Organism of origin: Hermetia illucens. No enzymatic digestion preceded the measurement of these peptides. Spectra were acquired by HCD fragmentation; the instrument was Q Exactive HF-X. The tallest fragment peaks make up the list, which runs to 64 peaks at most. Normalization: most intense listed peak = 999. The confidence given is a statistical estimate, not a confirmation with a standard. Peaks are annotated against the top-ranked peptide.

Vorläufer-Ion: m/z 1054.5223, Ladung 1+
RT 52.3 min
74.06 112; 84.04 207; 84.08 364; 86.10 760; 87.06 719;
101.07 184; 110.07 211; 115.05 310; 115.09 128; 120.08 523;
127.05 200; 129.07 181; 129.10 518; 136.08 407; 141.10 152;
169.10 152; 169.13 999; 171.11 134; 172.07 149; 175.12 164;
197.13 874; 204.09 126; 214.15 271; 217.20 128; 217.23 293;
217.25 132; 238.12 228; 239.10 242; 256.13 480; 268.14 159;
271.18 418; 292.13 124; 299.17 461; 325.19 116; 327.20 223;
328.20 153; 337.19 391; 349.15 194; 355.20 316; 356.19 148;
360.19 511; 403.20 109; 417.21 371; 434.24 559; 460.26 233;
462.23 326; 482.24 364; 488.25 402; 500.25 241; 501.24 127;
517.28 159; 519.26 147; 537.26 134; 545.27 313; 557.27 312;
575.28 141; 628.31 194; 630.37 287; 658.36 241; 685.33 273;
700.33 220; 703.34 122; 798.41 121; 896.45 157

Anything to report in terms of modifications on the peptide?
Negative.

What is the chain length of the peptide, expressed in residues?
Peptide length = 11 residues.

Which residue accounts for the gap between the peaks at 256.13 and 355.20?
The spacing of 99.07 matches valine (V), whose residue mass is 99.07.

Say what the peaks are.
239.10 = y2 | 537.26 = y6 | 700.33 = y7 | 896.45 = y9 | 256.13 = b3 | 355.20 = b4 | 575.28 = b6 | 703.34 = b8 | 500.25 = b5-H2O | 557.27 = b6-H2O | 628.31 = b7-H2O | 685.33 = b8-H2O | 798.41 = b9-H2O | 327.20 = a4 | 292.13 = internal YGA | 299.17 = internal GAGL | 349.15 = internal YGAG | 360.19 = internal PVY | 417.21 = internal PVYG | 488.25 = internal PVYGA | 545.27 = internal PVYGAG | 86.10 = Imm-L/I | 136.08 = Imm-Y

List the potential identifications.
SAPVYGAGLGY (confidence 0.90); SAPVYGQGYL (confidence 0.05)
The fragments do not clearly separate these candidates.